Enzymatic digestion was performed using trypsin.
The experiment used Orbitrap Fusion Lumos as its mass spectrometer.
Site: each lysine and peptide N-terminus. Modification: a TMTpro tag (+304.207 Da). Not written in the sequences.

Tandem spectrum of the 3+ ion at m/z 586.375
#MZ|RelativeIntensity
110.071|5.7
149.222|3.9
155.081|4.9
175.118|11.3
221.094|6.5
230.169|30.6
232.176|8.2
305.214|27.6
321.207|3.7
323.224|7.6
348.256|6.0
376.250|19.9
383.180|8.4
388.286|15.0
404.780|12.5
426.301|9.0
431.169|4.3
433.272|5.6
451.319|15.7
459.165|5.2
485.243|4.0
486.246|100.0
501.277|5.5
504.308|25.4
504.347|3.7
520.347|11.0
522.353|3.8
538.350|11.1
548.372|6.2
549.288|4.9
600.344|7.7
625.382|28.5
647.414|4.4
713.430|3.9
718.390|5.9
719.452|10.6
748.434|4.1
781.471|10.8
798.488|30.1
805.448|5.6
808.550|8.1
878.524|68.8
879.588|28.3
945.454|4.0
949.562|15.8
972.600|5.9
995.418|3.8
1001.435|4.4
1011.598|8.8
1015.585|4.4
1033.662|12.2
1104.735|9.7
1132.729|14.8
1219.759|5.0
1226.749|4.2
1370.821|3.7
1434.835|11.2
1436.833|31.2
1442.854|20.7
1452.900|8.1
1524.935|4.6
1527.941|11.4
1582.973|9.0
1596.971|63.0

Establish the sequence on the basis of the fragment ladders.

The precursor m/z of 586.375 at charge 3+ translates to a neutral mass of 1756.103 Da.

y ladder, starting at 19.018 for water plus a proton, read from the C-terminus:
y1 451.319: +432.301 = K(+304.21)
y2 538.350: +87.031 = S
y3 625.382: +87.032 = S
y(n) 781.471: +156.089 = possibly R, or G + V (order not shown)
y(n) 878.524: +97.053 = P
y(n) 949.562: +71.038 = A
Mass difference, last y ion to MH+: 807.55 = possibly A + K(+304.21), after taking off the terminal +304.21 (order not shown)

b series, read from the N-terminus, beginning at a proton (1.007):
b1 376.250: +375.243 = A with the terminal +304.21
b2 808.550: +432.300 = K(+304.21)
b3 879.588: +71.038 = A
b5 1033.662: +154.074 = possibly G + P (order not shown)
b6 1132.729: +99.067 = V
b7 1219.759: +87.030 = S
MH+ minus water minus the last b ion: 519.34 = possibly K(+304.21) + S (order not shown)

The complement of y 781.471 lies 57.02 from b 1033.662: G

Spectrum assigned to AKAPGVSSK (calc. 1756.103 Da).

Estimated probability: 0.99
Identified fragments: 305.21 (intact tag) | 348.26 (a1) | 376.25 (b1) | 404.78 (b2^2) | 451.32 (y1) | 538.35 (y2) | 625.38 (y3) | 781.47 (y5) | 808.55 (b2) | 878.52 (y6) | 879.59 (b3) | 949.56 (y7) | 1033.66 (b5) | 1104.74 (a6) | 1132.73 (b6) | 1219.76 (b7)